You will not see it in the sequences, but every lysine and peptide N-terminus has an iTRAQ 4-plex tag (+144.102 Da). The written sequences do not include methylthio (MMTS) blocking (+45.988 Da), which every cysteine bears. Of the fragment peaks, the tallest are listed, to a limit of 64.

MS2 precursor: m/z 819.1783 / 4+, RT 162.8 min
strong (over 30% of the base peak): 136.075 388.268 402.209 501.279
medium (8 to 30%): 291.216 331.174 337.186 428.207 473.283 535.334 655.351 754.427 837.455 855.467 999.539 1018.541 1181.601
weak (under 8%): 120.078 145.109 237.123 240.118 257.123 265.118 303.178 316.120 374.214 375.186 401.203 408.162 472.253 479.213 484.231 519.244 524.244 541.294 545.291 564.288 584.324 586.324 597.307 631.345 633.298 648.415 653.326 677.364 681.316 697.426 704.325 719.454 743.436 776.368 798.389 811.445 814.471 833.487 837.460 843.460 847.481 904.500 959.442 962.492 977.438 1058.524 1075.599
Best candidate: GEAVPGVTYYIQGAYDEAGLGNANALFPK (0.99)
Molecular formula: C144[13C]6H225N35[15N]2O45
Monoisotopic mass: 3272.6597 Da
Bonds covered: 15 of 28
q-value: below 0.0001
From protein: Major outer membrane protein 40 (omp40, Q9Z4J5)
Residues: 69-97
Organism: Acidithiobacillus ferrooxidans
Measured neutral mass: 3272.684 Da
Peak assignments: b4 501.279; y2 388.268; b3 402.209; Y immonium 136.075; y1 291.216; y3 535.334; b8 855.467; b6 655.351; a4 473.283; b2 331.174; b7 754.427; b9 1018.541; b10 1181.601; y4 648.415; y9 1075.599; a3 374.214; y5 719.454; y6 833.487; tag ion 145.109; a2 303.178; b8-H2O 837.460; y10-NH3++ 586.324; QGA internal 257.123; TY internal 265.118; TY-CO internal 237.123

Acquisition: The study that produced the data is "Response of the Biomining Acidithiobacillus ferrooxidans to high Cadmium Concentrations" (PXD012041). Sample source (organism): Acidithiobacillus ferrooxidans ATCC 53993. Experimental condition: strain: ATCC 53993; material: cells; itraq mix: control (114), adapted to 100 mM CdSO4 (115), 60 min shock in 75 mM CdSO4 (116). The digest was prepared with trypsin. Measurements were performed with TripleTOF 5600 as the instrument.